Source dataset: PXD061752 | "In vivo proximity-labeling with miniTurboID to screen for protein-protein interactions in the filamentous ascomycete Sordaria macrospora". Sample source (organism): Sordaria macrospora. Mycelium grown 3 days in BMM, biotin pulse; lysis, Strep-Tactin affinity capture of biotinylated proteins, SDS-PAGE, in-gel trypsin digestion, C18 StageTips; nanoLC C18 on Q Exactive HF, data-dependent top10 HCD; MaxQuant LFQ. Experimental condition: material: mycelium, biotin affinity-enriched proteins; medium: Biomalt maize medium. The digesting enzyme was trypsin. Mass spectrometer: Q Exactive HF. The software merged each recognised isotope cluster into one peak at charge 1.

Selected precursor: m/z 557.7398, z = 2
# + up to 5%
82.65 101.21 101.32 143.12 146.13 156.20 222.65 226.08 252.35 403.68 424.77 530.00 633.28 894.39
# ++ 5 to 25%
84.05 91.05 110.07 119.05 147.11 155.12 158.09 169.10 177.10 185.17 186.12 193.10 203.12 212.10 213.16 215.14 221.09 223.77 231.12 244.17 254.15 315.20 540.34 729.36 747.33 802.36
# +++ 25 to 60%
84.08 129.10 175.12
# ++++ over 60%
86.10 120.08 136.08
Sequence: YGFNEEAER (prob. 90%)
Chemical formula: C48H67N13O18; Monoisotopic mass: 1113.4727 Da; Matched intensity: 40%; Bonds covered: 4 of 8; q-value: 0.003; Protein match: Trehalase (SMACR_04377, A0A8S8ZK28); Protein positions: 635-643; Stretches of unproven order: Y1-G2, E5-E8
Fragment matches: 84.05 (E-H2O immonium); 120.08 (F immonium); 136.08 (Y immonium); 158.09 (y1-NH3); 175.12 (y1); 193.10 (a2); 221.09 (b2); 633.28 (y5); 747.33 (y6); 894.39 (y7)